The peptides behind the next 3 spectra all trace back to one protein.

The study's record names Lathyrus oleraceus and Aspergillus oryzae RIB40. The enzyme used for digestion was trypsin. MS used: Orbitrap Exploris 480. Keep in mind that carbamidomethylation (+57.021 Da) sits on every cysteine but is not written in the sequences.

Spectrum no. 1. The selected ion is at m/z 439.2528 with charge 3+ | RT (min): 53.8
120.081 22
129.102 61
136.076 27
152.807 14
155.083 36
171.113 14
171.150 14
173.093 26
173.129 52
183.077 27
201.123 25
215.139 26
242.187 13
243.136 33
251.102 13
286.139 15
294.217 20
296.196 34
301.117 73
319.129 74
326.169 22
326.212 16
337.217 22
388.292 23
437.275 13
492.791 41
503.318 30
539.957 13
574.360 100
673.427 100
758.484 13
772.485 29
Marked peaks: 673.427 y6; 574.360 y5; 129.102 y1-H2O; 492.791 y9-H2O 2+; 503.318 y4; 772.485 y7; 183.077 b2-H2O; 173.093 a2; 388.292 y3; 337.217 y6 2+; 286.139 int VAD; 437.275 y8 2+
Putative peptide: EALETVVADLKK - almost certain

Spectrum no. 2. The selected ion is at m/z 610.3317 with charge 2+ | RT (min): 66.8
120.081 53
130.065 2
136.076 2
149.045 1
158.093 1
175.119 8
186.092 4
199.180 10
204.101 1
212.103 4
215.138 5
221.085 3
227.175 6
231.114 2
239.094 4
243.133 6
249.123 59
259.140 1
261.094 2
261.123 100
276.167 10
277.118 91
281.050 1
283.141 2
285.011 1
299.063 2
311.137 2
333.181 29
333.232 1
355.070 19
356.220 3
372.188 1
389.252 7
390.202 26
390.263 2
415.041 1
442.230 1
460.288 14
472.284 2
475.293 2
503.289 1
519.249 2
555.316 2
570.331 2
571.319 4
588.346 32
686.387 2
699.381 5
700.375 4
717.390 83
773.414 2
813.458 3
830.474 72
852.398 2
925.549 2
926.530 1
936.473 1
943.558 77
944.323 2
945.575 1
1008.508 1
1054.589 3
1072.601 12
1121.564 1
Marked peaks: 277.118 b2; 717.390 y6; 943.558 y8; 830.474 y7; 249.123 a2; 120.081 imm F; 588.346 y5; 390.202 b3; 460.288 y4; 1072.601 y9; 199.180 int LL-CO; 276.167 y2; 175.119 y1; 389.252 y3; 227.175 int LL; 243.133 int EL; 699.381 y6-H2O; 215.138 int LT; 571.319 y5-NH3; 356.220 int ELL; 1054.589 y9-H2O; 475.293 a4; 925.549 y8-H2O; 570.331 y5-H2O; 472.284 y8 2+; 926.530 y8-NH3; 372.188 b3-H2O; 259.140 y2-NH3; 503.289 b4; 158.093 y1-NH3; 442.230 int LEQA
Putative peptide: FELLEQALTR - highly likely

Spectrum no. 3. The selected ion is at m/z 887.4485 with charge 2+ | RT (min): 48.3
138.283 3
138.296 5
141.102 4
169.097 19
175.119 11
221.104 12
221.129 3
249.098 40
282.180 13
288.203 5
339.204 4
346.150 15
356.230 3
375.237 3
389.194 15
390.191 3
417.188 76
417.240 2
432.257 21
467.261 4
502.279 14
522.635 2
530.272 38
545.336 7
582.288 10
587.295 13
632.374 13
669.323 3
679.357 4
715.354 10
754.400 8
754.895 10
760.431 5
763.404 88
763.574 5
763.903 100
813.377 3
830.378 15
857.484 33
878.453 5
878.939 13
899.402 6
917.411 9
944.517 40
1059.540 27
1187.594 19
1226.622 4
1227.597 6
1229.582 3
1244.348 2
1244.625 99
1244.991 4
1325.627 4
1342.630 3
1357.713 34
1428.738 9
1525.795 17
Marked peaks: 763.903 y15 2+ M+1; 1244.625 y12; 763.404 y15 2+; 417.188 b4; 944.517 y9; 249.098 b2; 530.272 b5; 1357.713 y13; 857.484 y8; 1059.540 y10; 432.257 y4; 169.097 int PA; 1187.594 y11; 1525.795 y15; 346.150 b3; 830.378 b8; 389.194 a4; 502.279 a5; 878.939 prec-NH3 2+; 632.374 y6; 587.295 b6; 282.180 int PAL; 221.104 a2; 175.119 y1; 582.288 int PALGQD; 715.354 b7; 754.895 y15-NH3 2+; 917.411 b9; 1428.738 y14; 754.400 y15-H2O 2+; 545.336 y5; 1227.597 y12-NH3; 899.402 b9-H2O; 288.203 y2; 760.431 y7; 467.261 int PALGQ; 339.204 int PALG; 141.102 int PA-CO; 679.357 y13 2+; 1226.622 y12-H2O; 1342.630 b13; 375.237 y3
Putative peptide: (pyro)-QHPALGQDSPQSLGSLR - almost certain

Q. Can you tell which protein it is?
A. DNA, SC111 (AO090701000867, Q2U7E8, Aspergillus oryzae).

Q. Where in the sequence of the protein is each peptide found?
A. FELLEQALTR (51-60), QHPALGQDSPQSLGSLR (152-168), EALETVVADLKK (211-222).

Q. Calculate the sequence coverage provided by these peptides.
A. Coverage by residue: 39 of 222 (18%).